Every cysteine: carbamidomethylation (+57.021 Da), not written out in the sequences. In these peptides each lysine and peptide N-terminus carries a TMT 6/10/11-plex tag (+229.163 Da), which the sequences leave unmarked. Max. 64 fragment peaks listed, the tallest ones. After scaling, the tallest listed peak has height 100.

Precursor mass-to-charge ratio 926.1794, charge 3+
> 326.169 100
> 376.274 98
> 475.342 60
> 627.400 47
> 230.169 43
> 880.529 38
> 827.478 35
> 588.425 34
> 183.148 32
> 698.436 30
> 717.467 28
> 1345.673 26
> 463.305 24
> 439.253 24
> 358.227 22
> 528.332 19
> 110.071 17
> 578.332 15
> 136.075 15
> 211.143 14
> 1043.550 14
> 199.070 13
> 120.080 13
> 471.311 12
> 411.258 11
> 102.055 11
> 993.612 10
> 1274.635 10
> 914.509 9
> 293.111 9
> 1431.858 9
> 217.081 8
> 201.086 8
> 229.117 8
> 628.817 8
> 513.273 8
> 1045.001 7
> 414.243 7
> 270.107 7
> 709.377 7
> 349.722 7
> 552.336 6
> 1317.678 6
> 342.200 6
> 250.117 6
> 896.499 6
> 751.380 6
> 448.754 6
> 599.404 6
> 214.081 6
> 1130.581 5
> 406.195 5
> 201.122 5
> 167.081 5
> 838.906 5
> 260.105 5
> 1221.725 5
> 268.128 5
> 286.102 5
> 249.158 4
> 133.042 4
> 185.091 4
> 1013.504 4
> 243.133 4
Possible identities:
  QLGVAESESSGAPIDLLYELVK (0.99)
PTMs: only the fixed ones
Chemical formula: C119[13C]8H208N26[15N]2O40
Theoretical neutral mass: 2775.5312 Da
Mass error: -5.3 ppm
Matched intensity: 81%
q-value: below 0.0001
From protein: Protein Wiz (Wiz, O88286)
Taxon: Mus musculus
Precursor neutral mass: 2775.516 Da
Order not fixed by the main ion series: S10-G11, P13-I14, D15-L16
Ion assignments:
326.17: int PID
376.27: y(1)
475.34: y(2)
627.40: b(4)
230.17: whole tag
880.53: y(5)
827.48: b(6)
588.43: y(3)
183.15: int PI-CO
698.44: b(5)
717.47: y(4)
1345.67: b(12)
439.25: int PIDL
358.23: b(1)
528.33: b(3)
136.08: immonium Y
211.14: int PI
1043.55: b(8)
199.07: int ES-H2O
471.31: b(2)
102.06: immonium E
993.61: y(6)
1274.64: b(11)
914.51: b(7)
293.11: int YE
1431.86: y(10)
217.08: int ES
201.09: int AE
229.12: int ID
552.34: int PIDLL
1317.68: a(12)
342.20: int IDL
896.50: b(7)-H2O
599.40: a(4)
1130.58: b(9)
406.20: int LYE
201.12: int ID-CO
1221.73: y(8)
243.13: int EL

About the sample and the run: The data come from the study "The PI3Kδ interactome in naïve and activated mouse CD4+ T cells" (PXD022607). organism=Mus musculus. Sample conditions: material: CD4+ T cell blasts; extract: streptavidin affinity purification; mixed: p110δ-AviTag vs control pull-down, unstimulated vs TCR-stimulated. Digest: trypsin. The instrument was Q Exactive Plus, and the fragmentation method was HCD.